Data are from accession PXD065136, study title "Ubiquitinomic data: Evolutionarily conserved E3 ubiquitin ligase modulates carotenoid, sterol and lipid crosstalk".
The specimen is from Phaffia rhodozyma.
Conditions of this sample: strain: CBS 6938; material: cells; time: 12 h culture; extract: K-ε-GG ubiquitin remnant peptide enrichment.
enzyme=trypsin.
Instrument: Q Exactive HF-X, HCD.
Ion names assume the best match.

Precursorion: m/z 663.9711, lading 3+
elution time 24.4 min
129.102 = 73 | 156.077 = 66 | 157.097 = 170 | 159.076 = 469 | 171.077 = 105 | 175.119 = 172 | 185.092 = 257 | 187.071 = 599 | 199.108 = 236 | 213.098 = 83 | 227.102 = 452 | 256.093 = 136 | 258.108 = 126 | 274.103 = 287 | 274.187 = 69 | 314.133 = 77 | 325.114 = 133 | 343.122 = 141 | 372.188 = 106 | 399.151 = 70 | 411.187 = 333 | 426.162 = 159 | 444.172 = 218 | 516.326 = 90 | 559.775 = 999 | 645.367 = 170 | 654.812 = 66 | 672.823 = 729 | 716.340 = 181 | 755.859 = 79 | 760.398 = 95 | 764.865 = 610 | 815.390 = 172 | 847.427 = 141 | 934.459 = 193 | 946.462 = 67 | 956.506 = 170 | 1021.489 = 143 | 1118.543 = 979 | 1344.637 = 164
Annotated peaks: 175.119 y1 +R, 274.187 y2 +V, 516.326 y3 +K[GG], 645.367 y4 +E, 760.398 y5 +D, 847.427 y6 +S, 934.459 y7 +S, 1021.489 y8 +S, 1118.543 y9 +P, 559.775 y9^2+, 1344.637 y11 +PE, 672.823 y11^2+, 716.340 y12^2+ +S, 764.865 y13^2+ +P, 815.390 y14^2+ +T, 187.071 b2 +DA, 274.103 b3 +S, 372.188 y5-NH3^2+, 755.859 y13-H2O^2+, 256.093 b3-H2O, 343.122 b4-H2O, 444.172 b5-H2O, 159.076 a2, 157.097 int. PS-CO, 185.092 int. PS, 199.108 int. TP, 227.102 int. PE, 314.133 int. SPE, 411.187 int. PSPE
First choice: DASSTPSPEPSSSDEK[GG]VR (prob. 0.99)
Mods: a diglycine remnant of ubiquitin on K16; Molecular formula: C79H128N24O36; Mass error: -0.4 ppm; Bonds covered: 15 of 17; Species: Phaffia rhodozyma; Precursor neutral mass: 1988.891 Da